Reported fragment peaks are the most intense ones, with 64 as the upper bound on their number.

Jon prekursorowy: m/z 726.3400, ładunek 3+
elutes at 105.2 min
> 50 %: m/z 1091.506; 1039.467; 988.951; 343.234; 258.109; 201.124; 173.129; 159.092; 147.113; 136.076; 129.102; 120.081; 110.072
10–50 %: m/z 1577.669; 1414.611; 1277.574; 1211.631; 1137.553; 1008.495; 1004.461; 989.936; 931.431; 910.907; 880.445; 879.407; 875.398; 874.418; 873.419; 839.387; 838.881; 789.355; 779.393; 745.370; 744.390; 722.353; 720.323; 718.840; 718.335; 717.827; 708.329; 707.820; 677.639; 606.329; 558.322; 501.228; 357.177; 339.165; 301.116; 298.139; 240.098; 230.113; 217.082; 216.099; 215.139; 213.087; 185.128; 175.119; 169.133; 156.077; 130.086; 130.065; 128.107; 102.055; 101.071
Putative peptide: VTDNAVYHWSMEGESQPVK (99%)
PTMs: none
Monoisotopic mass: 2175.9895 Da
Explained intensity: 58%
Species: Homo sapiens
Precursor neutral mass: 2175.998 Da
Residues the ladder does not order: G13-E14, S15-Q16, P17-V18
Annotated peaks:
  101.07 imm. Q
  102.06 imm. E
  110.07 imm. H
  129.10 y1-H2O
  130.09 y1-NH3
  136.08 imm. Y
  147.11 y1
  159.09 imm. W
  173.13 a2
  201.12 b2
  216.10 internal-SQ
  217.08 internal-TD
  298.14 b3-H2O
  301.12 internal-DNA
  343.23 y3
  501.23 b5
  558.32 y5
  707.82 y12++
  720.32 parent-H2O+++
  744.39 y7
  789.36 y13++
  838.88 y14++
  839.39 y14++ isotope
  873.42 y8
  874.42 y15++
  931.43 y16++
  988.95 y17++
  1004.46 y9
  1039.47 y18++
  1091.51 y10
  1277.57 y11

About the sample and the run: Biological source: Homo sapiens. Ions fragmented via HCD.